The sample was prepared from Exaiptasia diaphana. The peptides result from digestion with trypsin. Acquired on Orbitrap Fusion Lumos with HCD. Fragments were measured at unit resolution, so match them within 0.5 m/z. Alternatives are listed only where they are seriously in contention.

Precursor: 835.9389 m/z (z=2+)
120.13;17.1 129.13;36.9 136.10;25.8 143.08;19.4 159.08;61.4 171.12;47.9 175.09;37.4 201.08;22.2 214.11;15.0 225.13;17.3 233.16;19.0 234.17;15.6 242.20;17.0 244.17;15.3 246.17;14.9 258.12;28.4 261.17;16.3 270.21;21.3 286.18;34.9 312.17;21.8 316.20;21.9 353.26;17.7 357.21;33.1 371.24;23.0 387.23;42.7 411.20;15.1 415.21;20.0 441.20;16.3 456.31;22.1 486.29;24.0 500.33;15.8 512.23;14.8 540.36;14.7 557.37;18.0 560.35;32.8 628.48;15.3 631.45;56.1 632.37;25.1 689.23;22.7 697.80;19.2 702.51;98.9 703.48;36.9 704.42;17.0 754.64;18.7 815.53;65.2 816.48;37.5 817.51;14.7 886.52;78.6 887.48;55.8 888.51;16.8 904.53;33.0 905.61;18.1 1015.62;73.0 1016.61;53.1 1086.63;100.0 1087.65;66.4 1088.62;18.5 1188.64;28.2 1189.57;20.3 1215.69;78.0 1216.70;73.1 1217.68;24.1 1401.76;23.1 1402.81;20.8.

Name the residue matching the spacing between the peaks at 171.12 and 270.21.
Delta = 99.09; match: valine (V) (residue mass 99.07).

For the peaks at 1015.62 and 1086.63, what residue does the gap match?
The gap amounts to 71.01; the matching residue is alanine (A) at residue mass 71.04.

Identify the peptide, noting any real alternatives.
{"VAVE[+57.0215]EAEALAASNLAR": "85%", "another sequence or form": "15%"}

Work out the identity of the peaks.
| m/z | ion |
|---|---|
| 175.09 | y1 +R |
| 246.17 | y2 +A |
| 560.35 | y5 +SNL |
| 631.45 | y6 +A |
| 702.51 | y7 +A |
| 815.53 | y8 +L |
| 886.52 | y9 +A |
| 1015.62 | y10 +E |
| 1086.63 | y11 +A |
| 1215.69 | y12 +E |
| 1401.76 | y13 +E[+57.0215] |
| 171.12 | b2 +VA |
| 270.21 | b3 +V |
| 456.31 | b4 +E[+57.0215] |
| 143.08 | a2 |
| 242.20 | a3 |
| 557.37 | a5 |
| 628.48 | a6 |
| 632.37 | y6 isotope |
| 703.48 | y7 isotope |
| 816.48 | y8 isotope |
| 887.48 | y9 isotope |
| 1016.61 | y10 isotope |
| 1087.65 | y11 isotope |
| 1216.70 | y12 isotope |
| 1402.81 | y13 isotope |